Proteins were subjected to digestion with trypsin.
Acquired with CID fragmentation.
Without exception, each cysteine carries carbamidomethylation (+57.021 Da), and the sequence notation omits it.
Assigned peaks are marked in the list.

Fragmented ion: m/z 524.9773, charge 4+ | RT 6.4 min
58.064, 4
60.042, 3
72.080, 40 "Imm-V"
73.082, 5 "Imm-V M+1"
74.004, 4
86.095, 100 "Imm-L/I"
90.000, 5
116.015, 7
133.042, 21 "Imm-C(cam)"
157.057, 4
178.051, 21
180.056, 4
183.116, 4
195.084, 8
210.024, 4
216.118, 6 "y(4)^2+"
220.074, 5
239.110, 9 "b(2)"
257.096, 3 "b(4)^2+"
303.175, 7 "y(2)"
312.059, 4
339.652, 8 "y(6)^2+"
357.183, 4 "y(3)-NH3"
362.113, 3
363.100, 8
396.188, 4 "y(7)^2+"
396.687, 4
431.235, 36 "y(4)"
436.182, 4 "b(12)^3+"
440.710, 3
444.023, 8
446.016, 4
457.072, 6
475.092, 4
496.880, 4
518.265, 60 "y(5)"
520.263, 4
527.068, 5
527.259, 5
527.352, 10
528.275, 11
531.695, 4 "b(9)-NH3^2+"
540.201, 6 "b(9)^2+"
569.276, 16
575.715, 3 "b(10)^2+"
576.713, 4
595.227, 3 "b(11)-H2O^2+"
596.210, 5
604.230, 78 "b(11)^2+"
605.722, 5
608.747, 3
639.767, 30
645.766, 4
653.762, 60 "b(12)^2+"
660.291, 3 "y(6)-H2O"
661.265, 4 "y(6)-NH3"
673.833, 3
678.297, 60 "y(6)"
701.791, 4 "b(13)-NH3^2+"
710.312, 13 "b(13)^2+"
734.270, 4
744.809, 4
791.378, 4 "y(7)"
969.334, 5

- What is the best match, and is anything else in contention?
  {"THNCGHQEDAGVICSGAQR": "99%"}

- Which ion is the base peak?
  mz=86.095; ion=Imm-L/I; description=the immonium ion of leucine or isoleucine